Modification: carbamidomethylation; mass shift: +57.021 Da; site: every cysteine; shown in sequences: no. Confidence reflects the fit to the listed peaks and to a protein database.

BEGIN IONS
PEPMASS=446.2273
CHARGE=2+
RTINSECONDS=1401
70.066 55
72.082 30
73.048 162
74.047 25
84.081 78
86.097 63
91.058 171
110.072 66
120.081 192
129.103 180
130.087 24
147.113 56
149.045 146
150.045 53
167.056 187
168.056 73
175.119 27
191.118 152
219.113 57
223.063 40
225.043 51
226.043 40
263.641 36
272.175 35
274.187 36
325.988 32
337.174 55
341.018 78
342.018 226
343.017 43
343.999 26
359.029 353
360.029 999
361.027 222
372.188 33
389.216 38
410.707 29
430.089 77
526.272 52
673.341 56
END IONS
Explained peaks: 84.081 K-NH3 immonium; 110.072 H immonium; 120.081 F immonium; 129.103 y(1)-H2O+; 130.087 y(1)-NH3+; 147.113 y(1)+; 191.118 a(2)+; 219.113 b(2)+; 263.641 y(5)++; 337.174 y(6)++; 372.188 y(4)-NH3+; 389.216 y(4)+; 410.707 y(7)++; 526.272 y(5)+; 673.341 y(6)+
Candidate: AFFHQGGK
Confidence in the match: confident
Modifications: none
Monoisotopic mass: 890.4399 Da
Precursor error: +0.2 ppm
Matched intensity: 25%
Bond coverage: 5 of 7
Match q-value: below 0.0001
Protein's organism: Ectocarpus siliculosus
Neutral mass: 890.440 Da

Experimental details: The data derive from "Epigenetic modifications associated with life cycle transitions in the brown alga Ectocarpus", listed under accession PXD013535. The analysed material came from Ectocarpus siliculosus. Recorded for this sample: strain: Ec32; material: histones from isolated nuclei; extract: acid-extracted histones, SDS-PAGE gel band, protease digest. Protease used: trypsin. For these measurements the instrument was Q Exactive HF-X and fragmentation was done by HCD.